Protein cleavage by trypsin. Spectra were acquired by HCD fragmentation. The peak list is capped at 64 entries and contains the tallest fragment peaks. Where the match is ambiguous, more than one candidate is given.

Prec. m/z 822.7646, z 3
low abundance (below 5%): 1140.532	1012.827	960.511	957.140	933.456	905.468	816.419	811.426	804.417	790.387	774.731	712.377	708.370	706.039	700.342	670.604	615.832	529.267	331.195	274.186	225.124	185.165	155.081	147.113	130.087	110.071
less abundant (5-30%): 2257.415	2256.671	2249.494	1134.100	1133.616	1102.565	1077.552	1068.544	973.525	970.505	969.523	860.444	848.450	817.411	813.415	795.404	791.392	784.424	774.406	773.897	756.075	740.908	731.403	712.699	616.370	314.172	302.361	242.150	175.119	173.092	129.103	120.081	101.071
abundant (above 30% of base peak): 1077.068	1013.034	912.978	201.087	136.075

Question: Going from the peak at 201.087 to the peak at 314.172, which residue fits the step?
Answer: The step is 113.085; leucine or isoleucine (L/I) has residue mass 113.084 and matches it.

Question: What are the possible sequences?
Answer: AELQSLEQSHLKELEDTLQVR
ID confidence: very high, 99%

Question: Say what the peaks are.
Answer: 101.071 immonium Q | 110.071 immonium H | 173.092 a2 | 175.119 y1 | 201.087 b2 | 242.150 internal-LQ | 274.186 y2 | 314.172 b3 | 529.267 b5 | 615.832 y10(2+) | 616.370 y5 | 731.403 y6 | 740.908 y12(2+) | 756.075 y19(3+) | 784.424 y13(2+) | 795.404 b14-NH3(2+) | 848.450 y14(2+) | 860.444 y7 | 912.978 y15(2+) | 960.511 y16-H2O(2+) | 969.523 y16(2+) | 973.525 y8 | 1013.034 y17(2+) | 1068.544 y18-NH3(2+) | 1077.068 y18(2+) | 1102.565 y9 | 1133.616 y19(2+)